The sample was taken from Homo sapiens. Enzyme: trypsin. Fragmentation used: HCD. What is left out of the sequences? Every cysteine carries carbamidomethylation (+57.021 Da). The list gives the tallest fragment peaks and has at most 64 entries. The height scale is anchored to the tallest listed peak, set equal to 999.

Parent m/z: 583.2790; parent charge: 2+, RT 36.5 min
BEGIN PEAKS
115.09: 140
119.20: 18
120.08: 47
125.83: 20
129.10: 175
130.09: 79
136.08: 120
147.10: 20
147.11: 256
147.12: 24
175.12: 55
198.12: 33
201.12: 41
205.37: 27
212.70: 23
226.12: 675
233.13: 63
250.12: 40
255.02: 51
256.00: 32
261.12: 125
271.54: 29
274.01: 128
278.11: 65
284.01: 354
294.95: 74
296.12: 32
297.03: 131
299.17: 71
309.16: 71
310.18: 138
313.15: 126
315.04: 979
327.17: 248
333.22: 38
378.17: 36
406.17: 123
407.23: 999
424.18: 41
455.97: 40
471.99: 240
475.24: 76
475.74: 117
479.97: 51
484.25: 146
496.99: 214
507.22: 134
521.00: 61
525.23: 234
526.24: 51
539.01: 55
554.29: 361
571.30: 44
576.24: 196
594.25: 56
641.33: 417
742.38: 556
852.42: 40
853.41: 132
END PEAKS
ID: [Gln->pyro-Glu]-QSPQTSFPYK (99%)
Modified residues: cyclisation to pyroglutamate on the N-terminus | Share of listed intensity explained: 62% | Backbone bonds with an ion: 8 of 9 | From protein: MAP7 domain-containing protein 3 (MAP7D3, Q8IWC1) | Position in protein: 532-541 | Precursor neutral mass: 1164.543 Da
Fragment annotation:
120.08: imm F
129.10: y1-18
130.09: y1-17
136.08: imm Y
147.11: y1
198.12: internal PQ-28
226.12: internal PQ
233.13: internal PY-28
261.12: internal PY
278.11: b3-18
296.12: b3
309.16: internal PQT-18
310.18: y2
313.15: internal SPQ
327.17: internal PQT
406.17: b4-18
407.23: y3
424.18: b4
475.24: y8-18^2+
484.25: y8^2+
507.22: b5-18
525.23: b5
554.29: y4
594.25: b6-18
641.33: y5
742.38: y6
852.42: y7-18
853.41: y7-17